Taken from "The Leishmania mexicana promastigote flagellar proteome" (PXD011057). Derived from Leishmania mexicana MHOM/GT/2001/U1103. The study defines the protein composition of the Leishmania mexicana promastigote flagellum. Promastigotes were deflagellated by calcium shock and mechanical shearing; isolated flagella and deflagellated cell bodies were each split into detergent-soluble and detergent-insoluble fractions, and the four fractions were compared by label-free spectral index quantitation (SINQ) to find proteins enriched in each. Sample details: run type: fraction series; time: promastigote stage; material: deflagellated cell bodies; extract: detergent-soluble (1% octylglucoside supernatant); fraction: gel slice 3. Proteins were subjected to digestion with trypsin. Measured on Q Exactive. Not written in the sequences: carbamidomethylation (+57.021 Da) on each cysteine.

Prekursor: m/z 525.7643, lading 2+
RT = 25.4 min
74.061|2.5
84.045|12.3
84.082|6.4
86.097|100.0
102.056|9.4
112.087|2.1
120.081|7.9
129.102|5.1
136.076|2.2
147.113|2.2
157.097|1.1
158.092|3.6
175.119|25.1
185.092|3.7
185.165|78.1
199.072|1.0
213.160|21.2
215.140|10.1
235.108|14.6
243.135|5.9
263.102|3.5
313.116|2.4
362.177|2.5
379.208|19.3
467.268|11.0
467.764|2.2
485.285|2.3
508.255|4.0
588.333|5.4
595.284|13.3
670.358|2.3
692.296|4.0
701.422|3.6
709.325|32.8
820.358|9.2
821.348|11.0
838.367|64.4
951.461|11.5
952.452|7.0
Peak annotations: imm. L/I (86.097), a2 (185.165), y7 (838.367), y6 (709.325), y1 (175.119), b2 (213.160), y3 (379.208), y5 (595.284), imm. E-H2O (84.045), y8 (951.461), y7-NH3 (821.348), LE-CO internal (215.140), imm. E (102.056), y7-H2O (820.358), imm. F (120.081), LE internal (243.135), y6-NH3 (692.296), y4 (508.255), y1-NH3 (158.092), y3-NH3 (362.177), imm. R-NH3 (112.087)
Suggested sequence: VLENSEGFR (very high, 99%)
PTMs: none | Chemical formula: C45H71N13O16 | Calculated mass: 1049.5142 Da | Share of listed intensity explained: 85% | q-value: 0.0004 | Measured neutral mass: 1049.514 Da | Residues the ladder does not order: G7-F8